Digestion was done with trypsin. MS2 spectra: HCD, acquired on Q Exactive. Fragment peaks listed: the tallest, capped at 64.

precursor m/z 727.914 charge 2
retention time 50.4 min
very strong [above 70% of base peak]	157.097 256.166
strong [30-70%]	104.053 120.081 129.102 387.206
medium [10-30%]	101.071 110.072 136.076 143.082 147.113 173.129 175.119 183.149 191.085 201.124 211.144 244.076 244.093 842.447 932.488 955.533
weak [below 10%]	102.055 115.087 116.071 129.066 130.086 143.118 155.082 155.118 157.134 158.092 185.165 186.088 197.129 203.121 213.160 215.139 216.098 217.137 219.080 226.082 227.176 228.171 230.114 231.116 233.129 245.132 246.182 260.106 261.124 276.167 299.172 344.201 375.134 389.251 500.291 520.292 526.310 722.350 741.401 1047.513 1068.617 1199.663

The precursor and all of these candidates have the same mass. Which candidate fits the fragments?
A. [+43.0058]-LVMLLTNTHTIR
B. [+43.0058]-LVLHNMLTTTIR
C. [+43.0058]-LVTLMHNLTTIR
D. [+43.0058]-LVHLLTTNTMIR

[+43.0058]-LVMLLTNTHTIR, labeled A. Per candidate, the matched b and y ions number 12 for A, 5 for B, 5 for C and 5 for D.

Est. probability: 0.85
Fragment assignments:
y(1): 175.12
y(3): 389.25
y(4): 526.31
y(6): 741.40
y(7): 842.45
y(8): 955.53
y(9): 1068.62
y(10): 1199.66
b(1): 157.10
b(2): 256.17
b(3): 387.21
b(4): 500.29
y(1)-17: 158.09
a(1): 129.10
a(2): 228.17
internal-LT-18: 197.13
internal-VM-28: 203.12
internal-LT: 215.14
internal-TN: 216.10
internal-ML-28: 217.14
internal-LL: 227.18
internal-VM: 231.12
internal-ML: 245.13
internal-VML: 344.20
M immonium: 104.05
H immonium: 110.07